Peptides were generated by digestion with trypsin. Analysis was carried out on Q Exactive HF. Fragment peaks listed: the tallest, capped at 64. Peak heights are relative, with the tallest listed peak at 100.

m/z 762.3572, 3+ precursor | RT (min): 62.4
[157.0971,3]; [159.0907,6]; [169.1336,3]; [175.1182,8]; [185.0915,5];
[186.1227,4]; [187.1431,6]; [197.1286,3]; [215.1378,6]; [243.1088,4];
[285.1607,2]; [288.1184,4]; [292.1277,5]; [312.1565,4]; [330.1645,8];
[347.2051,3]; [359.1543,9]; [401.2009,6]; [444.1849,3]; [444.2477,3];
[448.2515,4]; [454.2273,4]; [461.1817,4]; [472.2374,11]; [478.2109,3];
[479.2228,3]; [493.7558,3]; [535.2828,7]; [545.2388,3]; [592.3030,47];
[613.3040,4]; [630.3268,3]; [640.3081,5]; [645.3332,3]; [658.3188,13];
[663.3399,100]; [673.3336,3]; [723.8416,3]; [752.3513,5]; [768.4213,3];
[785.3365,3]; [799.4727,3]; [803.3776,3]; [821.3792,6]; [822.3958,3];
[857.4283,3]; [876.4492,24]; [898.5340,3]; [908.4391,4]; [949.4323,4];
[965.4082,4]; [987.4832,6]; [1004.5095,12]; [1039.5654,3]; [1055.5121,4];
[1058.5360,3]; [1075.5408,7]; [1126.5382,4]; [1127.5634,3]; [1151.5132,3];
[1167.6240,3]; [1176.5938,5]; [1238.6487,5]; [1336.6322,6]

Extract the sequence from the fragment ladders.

The precursor, m/z 762.3572 with charge state 3+, has neutral mass 2284.050 Da.

y series, C-terminal end first, starting from the mass of water plus a proton (19.018):
y1 175.1182: +156.1004 = R
y3 347.2051: +172.0869 = a gap, perhaps A + T
y4 448.2515: +101.0464 = T
y5 535.2828: +87.0313 = S
y6 592.3030: +57.0202 = G
y7 663.3399: +71.0369 = A
y9 876.4492: +213.1093 = a gap, perhaps G + R, or N + V
y10 1004.5095: +128.0603 = Q
y11 1075.5408: +71.0313 = A
y12 1176.5938: +101.0530 = T
y13 1336.6322: +160.0384 = C(+57.02)
Remaining mass between the last y ion and MH+: 948.42 = a gap of unknown composition

b ladder as read from the N-terminus, with a proton (1.007) as the base:
b2 215.1378: +214.1305 = a gap, perhaps L/I + T
b3 330.1645: +115.0267 = D
b4 401.2009: +71.0364 = A
b5 472.2374: +71.0365 = A
b6 658.3188: +186.0814 = W
b7 821.3792: +163.0604 = Y
b8 949.4323: +128.0531 = Q

Together the steps give (214.1305 Da)DAAWYQC[Carbamidomethyl]TAQ(213.1093 Da)AGST(172.0869 Da)R, with each open stretch written as its mass.

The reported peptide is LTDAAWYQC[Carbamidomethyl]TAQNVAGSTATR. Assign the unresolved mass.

- LT: calculated 214.132, observed 214.1305
- NV: calculated 213.111, observed 213.1093
- AT: calculated 172.085, observed 172.0869
Its calculated mass is 2284.054 Da, and the precursor gives 2284.050.

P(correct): 0.99
Ion assignments:
ion	m/z
y1	175.1182
y3	347.2051
y4	448.2515
y5	535.2828
y6	592.3030
y7	663.3399
y9	876.4492
y10	1004.5095
y11	1075.5408
y12	1176.5938
y13	1336.6322
b2	215.1378
b3	330.1645
b4	401.2009
b5	472.2374
b6	658.3188
b7	821.3792
b8	949.4323
y7-H2O	645.3332
y10-NH3	987.4832
y10-H2O 2+	493.7558
y14-H2O 2+	723.8416
b2-H2O	197.1286
b3-H2O	312.1565
b5-H2O	454.2273
b6-H2O	640.3081
b7-H2O	803.3776
a2	187.1431
a6	630.3268
internal QN	243.1088
internal TDA	288.1184
internal YQ	292.1277
internal TDAA	359.1543
internal DAAW	444.1849
internal QC[Carbamidomethyl]TA	461.1817
immonium W	159.0907